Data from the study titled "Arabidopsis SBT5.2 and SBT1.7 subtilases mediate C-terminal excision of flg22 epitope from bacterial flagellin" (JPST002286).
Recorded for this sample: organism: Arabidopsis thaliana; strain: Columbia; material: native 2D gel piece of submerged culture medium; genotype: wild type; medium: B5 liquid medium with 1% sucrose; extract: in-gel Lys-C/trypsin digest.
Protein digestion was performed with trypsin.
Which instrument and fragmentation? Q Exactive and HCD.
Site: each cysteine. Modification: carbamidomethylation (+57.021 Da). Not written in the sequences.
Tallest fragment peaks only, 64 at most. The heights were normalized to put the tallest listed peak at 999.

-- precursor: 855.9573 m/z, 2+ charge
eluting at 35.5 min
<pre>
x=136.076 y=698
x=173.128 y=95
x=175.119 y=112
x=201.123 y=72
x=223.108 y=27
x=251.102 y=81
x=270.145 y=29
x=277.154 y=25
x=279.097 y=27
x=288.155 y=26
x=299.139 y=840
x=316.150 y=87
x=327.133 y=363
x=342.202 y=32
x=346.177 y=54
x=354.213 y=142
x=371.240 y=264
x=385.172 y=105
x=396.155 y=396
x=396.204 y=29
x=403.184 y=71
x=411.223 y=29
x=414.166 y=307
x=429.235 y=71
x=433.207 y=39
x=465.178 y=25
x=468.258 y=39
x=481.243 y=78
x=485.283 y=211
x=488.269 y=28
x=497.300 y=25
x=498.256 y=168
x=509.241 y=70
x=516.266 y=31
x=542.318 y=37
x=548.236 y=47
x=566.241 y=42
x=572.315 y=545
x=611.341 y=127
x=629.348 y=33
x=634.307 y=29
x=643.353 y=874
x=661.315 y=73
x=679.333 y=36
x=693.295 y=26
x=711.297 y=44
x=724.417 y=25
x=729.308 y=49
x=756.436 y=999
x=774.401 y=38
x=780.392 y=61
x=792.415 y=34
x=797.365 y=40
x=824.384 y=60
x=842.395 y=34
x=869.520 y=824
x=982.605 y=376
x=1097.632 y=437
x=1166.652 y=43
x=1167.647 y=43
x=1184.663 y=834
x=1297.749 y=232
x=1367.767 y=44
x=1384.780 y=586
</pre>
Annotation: 136.076: imm Y, 173.128: int SL-CO, 175.119: y1, 201.123: int SL, 223.108: int YS-CO, 251.102: int YS, 270.145: int SLS-H2O, 288.155: int SLS, 299.139: a2, 316.150: int LSD, 327.133: b2, 342.202: int DLL, 354.213: y3-NH3, 371.240: y3, 396.155: b3-H2O, 403.184: int SLSD, 414.166: b3, 429.235: int LSDL, 468.258: y4-NH3, 485.283: y4, 509.241: b4-H2O, 572.315: y5, 643.353: y6, 711.297: b6-H2O, 729.308: b6, 756.436: y7, 824.384: b7-H2O, 842.395: b7, 869.520: y8, 982.605: y9, 1097.632: y10, 1166.652: y11-H2O, 1167.647: y11-NH3, 1184.663: y11, 1297.749: y12, 1384.780: y13
Hits: {"YYSLSDLLLASNPVR": "very strong, 99%"}
Modified residues: none | Molecular formula: C78H123N19O24 | Calculated monoisotopic mass: 1709.8988 Da | Backbone bonds with an ion: 12 of 14 | Protein match: Fasciclin-like arabinogalactan protein 6 (FLA6, Q9SIL7) | Residues the ladder does not order: P13-V14